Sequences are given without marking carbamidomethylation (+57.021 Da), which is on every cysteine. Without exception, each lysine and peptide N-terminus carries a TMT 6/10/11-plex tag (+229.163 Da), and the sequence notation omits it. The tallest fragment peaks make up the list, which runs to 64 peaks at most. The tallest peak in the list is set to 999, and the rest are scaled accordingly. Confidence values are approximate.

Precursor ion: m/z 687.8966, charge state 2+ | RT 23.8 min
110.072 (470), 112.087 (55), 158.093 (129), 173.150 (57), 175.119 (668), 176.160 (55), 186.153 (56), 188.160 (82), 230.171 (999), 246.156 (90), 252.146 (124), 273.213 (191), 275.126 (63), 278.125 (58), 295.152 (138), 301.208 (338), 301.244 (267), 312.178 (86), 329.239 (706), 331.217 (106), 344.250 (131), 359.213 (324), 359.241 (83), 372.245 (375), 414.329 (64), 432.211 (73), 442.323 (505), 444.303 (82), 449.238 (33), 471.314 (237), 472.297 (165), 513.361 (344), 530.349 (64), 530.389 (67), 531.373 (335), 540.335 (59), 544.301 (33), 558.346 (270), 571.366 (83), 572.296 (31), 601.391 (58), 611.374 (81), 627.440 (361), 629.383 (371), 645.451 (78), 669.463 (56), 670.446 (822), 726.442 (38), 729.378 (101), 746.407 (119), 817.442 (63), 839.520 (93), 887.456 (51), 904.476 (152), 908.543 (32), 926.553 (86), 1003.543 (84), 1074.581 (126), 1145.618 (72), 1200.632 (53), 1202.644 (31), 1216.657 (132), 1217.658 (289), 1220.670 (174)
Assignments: 175.119 -> y1 | 312.178 -> y2 | 449.238 -> y3 | 746.407 -> y6 | 817.442 -> y7 | 904.476 -> y8 | 1003.543 -> y9 | 1074.581 -> y10 | 301.208 -> b1 | 372.245 -> b2 | 471.314 -> b3 | 558.346 -> b4 | 629.383 -> b5 | 726.442 -> b6 | 839.520 -> b7 | 926.553 -> b8 | 158.093 -> y1-NH3 | 295.152 -> y2-NH3 | 432.211 -> y3-NH3 | 729.378 -> y6-NH3 | 887.456 -> y8-NH3 | 540.335 -> b4-H2O | 611.374 -> b5-H2O | 908.543 -> b8-H2O | 273.213 -> a1 | 344.250 -> a2 | 530.349 -> a4 | 601.391 -> a5 | 572.296 -> int(PLSHH) | 110.072 -> imm H | 112.087 -> imm R-NH3 | 230.171 -> whole tag
Interpretation: AAVSAPLSHHR
ID confidence: high, 99%
Monoisotopic mass: 1373.7731 Da
Precursor error: +4.1 ppm
Backbone bonds with an ion: 10 of 10
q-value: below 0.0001
Protein match: Histidine-rich calcium-binding protein (Hrc, Q9WVE4)
Taxon: Mus musculus
Observed mass: 1373.779 Da

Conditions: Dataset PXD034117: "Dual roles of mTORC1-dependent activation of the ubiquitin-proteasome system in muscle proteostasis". The sample originates from Mus musculus. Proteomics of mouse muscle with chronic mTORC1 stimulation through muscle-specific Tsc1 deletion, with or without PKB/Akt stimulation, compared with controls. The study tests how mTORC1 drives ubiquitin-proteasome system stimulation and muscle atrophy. Sample details: material: skeletal muscle. Protein cleavage by trypsin. The instrument used was Q Exactive HF.